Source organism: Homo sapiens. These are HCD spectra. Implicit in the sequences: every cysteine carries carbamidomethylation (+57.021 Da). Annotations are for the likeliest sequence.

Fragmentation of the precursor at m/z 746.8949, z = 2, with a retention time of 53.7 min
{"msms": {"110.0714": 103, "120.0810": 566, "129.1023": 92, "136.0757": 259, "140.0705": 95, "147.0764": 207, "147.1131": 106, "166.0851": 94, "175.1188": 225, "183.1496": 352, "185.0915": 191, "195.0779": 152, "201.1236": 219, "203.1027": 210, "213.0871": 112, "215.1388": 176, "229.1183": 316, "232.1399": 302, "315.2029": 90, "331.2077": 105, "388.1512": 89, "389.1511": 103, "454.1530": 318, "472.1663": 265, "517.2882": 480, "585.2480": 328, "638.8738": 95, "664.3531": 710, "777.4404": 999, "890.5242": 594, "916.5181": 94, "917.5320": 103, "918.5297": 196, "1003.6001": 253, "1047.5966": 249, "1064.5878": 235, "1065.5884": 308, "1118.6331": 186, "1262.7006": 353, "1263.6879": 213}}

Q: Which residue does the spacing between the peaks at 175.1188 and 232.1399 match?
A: The step is 57.0211; glycine (G) has residue mass 57.0215 and matches it.

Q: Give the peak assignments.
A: 175.1188 y1 +R | 232.1399 y2 +G | 331.2077 y3 +V | 517.2882 y4 +W | 664.3531 y5 +F | 777.4404 y6 +L | 890.5242 y7 +L | 1003.6001 y8 +L | 1118.6331 y9 +D | 213.0871 b2-H2O | 472.1663 b5-H2O | 585.2480 b6-H2O | 203.1027 a2 | 201.1236 internal DL-CO | 229.1183 internal DL | 120.0810 immonium F

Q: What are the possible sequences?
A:
- ETGSDLLLFWVGR (0.99)

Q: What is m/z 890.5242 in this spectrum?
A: What appears at m/z 890.5242 is y7, namely the last 7 residues (LLFWVGR), charge 1+.